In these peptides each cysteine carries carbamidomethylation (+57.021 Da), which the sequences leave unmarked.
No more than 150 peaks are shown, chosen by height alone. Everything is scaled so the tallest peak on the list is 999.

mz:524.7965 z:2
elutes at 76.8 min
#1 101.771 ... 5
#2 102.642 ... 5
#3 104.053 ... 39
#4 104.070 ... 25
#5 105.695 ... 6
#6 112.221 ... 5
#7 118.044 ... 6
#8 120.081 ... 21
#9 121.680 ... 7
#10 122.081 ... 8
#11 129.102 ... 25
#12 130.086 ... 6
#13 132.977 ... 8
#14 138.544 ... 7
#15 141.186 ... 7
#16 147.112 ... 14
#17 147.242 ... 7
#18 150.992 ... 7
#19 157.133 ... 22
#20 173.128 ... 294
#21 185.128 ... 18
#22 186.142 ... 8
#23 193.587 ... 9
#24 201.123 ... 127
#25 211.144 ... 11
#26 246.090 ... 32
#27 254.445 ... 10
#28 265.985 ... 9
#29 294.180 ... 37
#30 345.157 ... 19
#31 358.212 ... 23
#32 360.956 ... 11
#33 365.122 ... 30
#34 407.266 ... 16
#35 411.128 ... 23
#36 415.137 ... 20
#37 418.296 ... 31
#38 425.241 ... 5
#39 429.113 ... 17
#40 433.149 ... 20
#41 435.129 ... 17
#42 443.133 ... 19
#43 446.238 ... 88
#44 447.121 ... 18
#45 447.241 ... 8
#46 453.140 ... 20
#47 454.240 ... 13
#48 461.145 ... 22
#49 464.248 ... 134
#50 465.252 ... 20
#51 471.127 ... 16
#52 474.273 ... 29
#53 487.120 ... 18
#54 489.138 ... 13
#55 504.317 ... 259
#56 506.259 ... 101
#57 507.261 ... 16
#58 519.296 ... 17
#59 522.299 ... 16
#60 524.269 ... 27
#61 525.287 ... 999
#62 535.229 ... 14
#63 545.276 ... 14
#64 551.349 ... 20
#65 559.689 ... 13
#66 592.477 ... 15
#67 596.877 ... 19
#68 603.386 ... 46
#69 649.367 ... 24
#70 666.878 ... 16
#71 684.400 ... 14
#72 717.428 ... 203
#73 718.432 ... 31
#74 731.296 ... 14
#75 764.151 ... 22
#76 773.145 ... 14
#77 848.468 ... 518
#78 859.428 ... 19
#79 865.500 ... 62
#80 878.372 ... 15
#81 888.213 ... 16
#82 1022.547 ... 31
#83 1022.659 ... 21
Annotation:
y7: 848.468
a2: 173.128
y4: 504.317
y6: 717.428
b2: 201.123
y5: 603.386
immonium M: 104.053
y2: 294.180
internal MN: 246.090
y6 iso1: 718.432
y1-H2O: 129.102
internal PLF: 358.212
immonium F: 120.081
internal MNV: 345.157
y3: 407.266
b5: 545.276
y1: 147.112
internal PL: 211.144
y1-NH3: 130.086
Likeliest peptide: SLMNVPLFK
Certainty: near certain, 99%
Molecular formula: C49H81N11O12S | Calculated monoisotopic mass: 1047.5787 Da | Precursor error: -0.2 ppm | Explained intensity: 43% | Bonds covered: 7 of 8 | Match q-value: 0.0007 | Source protein: Transcription elongation factor, mitochondrial (TEFM, Q96QE5) | Taxon: Homo sapiens | Precursor neutral mass: 1047.578 Da | Stretches of unproven order: S1-L2

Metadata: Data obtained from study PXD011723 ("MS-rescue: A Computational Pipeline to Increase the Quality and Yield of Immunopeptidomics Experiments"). Taxonomy: Homo sapiens. Experimental condition: strain: Jurkat; material: cells; health: T-cell acute lymphoblastic leukemia; treatment: lysis with sodium deoxycholate; dose: 0.25% (w/v); extract: HLA class I immunoprecipitation (W6/32); fraction: pooled odd fractions. Measurement was carried out with no protease digestion. Note that the instrument was Orbitrap Fusion Lumos.